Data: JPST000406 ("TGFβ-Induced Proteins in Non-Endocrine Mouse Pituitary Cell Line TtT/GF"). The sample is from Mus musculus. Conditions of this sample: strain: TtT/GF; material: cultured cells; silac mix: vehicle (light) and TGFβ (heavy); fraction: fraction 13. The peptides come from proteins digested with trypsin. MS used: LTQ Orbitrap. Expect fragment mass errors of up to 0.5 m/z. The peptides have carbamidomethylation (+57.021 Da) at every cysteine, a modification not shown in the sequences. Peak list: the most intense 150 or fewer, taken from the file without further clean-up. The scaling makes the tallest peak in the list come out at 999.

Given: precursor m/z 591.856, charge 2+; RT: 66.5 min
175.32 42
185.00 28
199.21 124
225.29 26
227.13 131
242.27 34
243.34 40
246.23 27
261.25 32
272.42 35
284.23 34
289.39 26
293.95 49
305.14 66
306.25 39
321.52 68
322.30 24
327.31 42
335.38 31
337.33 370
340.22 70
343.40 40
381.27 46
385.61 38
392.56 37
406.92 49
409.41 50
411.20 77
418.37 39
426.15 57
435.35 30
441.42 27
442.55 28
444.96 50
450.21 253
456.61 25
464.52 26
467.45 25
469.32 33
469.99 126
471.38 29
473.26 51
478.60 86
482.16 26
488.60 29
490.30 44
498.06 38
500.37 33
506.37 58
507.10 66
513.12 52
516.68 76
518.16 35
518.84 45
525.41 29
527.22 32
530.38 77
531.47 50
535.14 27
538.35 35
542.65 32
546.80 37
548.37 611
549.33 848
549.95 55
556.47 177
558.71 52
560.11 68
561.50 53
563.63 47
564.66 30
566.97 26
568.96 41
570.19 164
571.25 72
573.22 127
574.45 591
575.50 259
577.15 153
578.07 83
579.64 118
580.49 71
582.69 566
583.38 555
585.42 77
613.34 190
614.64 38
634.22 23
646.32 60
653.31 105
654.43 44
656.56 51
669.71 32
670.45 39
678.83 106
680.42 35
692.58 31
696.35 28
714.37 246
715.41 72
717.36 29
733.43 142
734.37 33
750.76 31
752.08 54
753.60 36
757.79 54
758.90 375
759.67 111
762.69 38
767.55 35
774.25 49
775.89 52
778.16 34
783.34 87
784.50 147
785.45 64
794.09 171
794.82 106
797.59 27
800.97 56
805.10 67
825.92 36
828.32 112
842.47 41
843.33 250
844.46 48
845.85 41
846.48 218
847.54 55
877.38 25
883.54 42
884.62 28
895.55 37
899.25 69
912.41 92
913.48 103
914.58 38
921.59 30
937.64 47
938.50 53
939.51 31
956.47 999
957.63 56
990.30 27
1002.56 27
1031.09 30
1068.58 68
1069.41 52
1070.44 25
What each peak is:
* 337.33 = y3
* 450.21 = y4
* 613.34 = y5
* 714.37 = y6
* 843.33 = y7
* 956.47 = y8
* 227.13 = b2
* 340.22 = b3
* 469.32 = b4
* 570.19 = b5
* 733.43 = b6
* 846.48 = b7
* 696.35 = y6-H2O
* 938.50 = y8-H2O
* 199.21 = a2
* 582.69 = precursor-H2O 2+
* 571.25 = b5 M+1
* 734.37 = b6 M+1
* 844.46 = y7 M+1
* 847.54 = b7 M+1
* 957.63 = y8 M+1
Proposed peptide: LLLETYLPSK[Label:13C(6)] 99%
Modifications: a heavy SILAC label on K10
Chemical formula: C50[13C]6H93N11O16
Cleavages seen: 6 of 9
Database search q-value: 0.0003
Order not fixed by the main ion series: P8-K10